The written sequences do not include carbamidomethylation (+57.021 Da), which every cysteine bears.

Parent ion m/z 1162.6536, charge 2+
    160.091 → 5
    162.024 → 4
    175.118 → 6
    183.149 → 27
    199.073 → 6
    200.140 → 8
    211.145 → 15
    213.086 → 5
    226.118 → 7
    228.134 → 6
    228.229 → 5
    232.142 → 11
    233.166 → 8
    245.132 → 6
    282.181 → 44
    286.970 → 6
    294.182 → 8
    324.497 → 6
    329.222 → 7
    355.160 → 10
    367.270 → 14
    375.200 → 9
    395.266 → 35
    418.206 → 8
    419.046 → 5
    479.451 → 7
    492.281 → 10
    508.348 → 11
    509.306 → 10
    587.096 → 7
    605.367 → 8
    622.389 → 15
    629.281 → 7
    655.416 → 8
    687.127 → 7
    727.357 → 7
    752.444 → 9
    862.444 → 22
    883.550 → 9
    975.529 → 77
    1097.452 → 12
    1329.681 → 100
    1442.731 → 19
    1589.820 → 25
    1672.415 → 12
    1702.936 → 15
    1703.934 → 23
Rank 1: NLPIALIFLPAADIPTFVGEGR [0.90]
Mods: none
Formula: C110H174N26O29
Share of listed intensity explained: 71%
Cleavages seen: 10 of 21
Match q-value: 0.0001
Taxon: Madurella mycetomatis
Neutral mass: 2323.293 Da
Order not fixed by the main ion series: N1-L2, P3-A5, F8-L9, P10-D13, P15-V18, G19-E20
What each peak is: 175.118 y1; 183.149 internal-LP-CO; 200.140 a2; 211.145 internal-LP; 228.134 b2; 232.142 y2; 282.181 internal-PIA; 355.160 internal-PAAD; 395.266 internal-LPIA; 418.206 y4; 492.281 b5-NH3; 508.348 internal-PIALI; 509.306 b5; 605.367 b6-NH3; 622.389 b6; 655.416 internal-PIALIF; 862.444 y8; 975.529 y9; 1329.681 y13; 1589.820 y15; 1702.936 y16; 1703.934 y16 iso1

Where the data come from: The sample under study is from Madurella mycetomatis. Recorded for this sample: strain: MM55; material: mycelia; treatment: iron limitation; time: 7 days; medium: iron-deplete yeast nitrogen base with glucose and glutamine, pH 6.5; extract: SDS lysate, FASP tryptic digest. Cleaved with trypsin. The instrument in this experiment was Q Exactive; ions were fragmented by HCD.